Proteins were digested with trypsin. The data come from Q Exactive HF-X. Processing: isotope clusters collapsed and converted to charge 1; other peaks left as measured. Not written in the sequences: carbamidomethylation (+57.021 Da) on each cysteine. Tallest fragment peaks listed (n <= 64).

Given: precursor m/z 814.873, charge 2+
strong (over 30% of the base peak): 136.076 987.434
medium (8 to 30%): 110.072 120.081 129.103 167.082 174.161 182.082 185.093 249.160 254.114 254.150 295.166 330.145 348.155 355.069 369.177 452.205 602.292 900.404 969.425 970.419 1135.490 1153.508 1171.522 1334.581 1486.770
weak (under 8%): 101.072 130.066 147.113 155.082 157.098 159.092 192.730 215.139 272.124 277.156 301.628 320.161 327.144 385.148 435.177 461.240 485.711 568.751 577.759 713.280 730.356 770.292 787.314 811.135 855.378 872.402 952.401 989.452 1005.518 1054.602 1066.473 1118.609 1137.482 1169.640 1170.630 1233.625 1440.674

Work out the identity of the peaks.
182.082 -> y_1 | 295.166 -> y_2 | 452.205 -> b_3 | 787.314 -> b_6 | 900.404 -> b_7 | 987.434 -> b_8 | 1171.522 -> b_10 | 1334.581 -> b_11 | 277.156 -> y_2-18 | 435.177 -> b_3-17 | 770.292 -> b_6-17 | 969.425 -> b_8-18 | 970.419 -> b_8-17 | 485.711 -> b_8-17^2 | 1066.473 -> b_9-18 | 1153.508 -> b_10-18 | 101.072 -> a_1 | 872.402 -> a_7 | 157.098 -> internal SP-28 | 167.082 -> internal SP-18 | 185.093 -> internal SP | 254.114 -> internal SPS-18 | 272.124 -> internal SPS | 330.145 -> internal PSY-18 | 348.155 -> internal PSY | 461.240 -> internal PSYL | 110.072 -> immonium H | 136.076 -> immonium Y | 159.092 -> immonium W

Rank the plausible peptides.
* QWHYDGLSPSYLY | almost certain

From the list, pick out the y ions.
y1 and y2.